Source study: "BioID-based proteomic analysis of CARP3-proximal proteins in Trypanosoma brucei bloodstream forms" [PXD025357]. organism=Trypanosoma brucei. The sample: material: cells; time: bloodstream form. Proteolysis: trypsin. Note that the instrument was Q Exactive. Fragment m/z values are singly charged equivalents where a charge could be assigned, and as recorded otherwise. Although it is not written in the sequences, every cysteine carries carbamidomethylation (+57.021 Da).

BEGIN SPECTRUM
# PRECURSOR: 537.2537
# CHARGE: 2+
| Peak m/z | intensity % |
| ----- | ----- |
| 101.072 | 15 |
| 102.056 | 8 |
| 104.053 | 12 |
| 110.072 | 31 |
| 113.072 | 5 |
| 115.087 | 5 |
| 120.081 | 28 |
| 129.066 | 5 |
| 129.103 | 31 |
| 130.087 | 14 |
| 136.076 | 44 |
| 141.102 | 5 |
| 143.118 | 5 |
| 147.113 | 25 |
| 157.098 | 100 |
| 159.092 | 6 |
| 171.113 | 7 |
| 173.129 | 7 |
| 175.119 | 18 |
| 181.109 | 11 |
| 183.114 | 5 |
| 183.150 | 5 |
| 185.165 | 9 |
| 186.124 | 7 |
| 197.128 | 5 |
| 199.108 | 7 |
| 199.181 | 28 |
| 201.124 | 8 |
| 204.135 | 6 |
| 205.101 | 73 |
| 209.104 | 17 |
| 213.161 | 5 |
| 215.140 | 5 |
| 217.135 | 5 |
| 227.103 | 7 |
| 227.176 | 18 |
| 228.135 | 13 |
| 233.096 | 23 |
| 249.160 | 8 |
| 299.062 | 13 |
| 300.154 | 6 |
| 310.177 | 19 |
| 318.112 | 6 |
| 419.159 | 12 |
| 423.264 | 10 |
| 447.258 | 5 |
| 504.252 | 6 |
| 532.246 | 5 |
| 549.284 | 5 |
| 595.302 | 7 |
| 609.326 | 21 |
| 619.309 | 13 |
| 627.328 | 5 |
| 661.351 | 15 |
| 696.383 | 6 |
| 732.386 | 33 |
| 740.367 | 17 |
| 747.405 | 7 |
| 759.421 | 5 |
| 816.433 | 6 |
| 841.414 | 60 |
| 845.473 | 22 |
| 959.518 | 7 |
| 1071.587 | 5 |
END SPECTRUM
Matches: {"TMTMADLYK": 0.99}
Modifications: none
Chemical formula: C46H76N10O15S2
Monoisotopic mass: 1072.4933 Da
Precursor mass error: -0.4 ppm
Explained intensity: 39%
Cleavages seen: 6 of 8
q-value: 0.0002
From protein: Rab GDP dissociation inhibitor (Tb03.48K5.180, Q582R7)
Position in protein: 164-172
Organism: Trypanosoma brucei
Observed mass: 1072.493 Da
Identified fragments: 205.101 -> a2; 841.414 -> y7; 136.076 -> immonium Y; 129.103 -> y1-H2O; 147.113 -> y1; 233.096 -> b2; 609.326 -> y5; 310.177 -> y2; 740.367 -> y6; 130.087 -> y1-NH3; 419.159 -> int. TMAD; 104.053 -> immonium M; 423.264 -> y3; 318.112 -> int. MAD; 300.154 -> int. ADL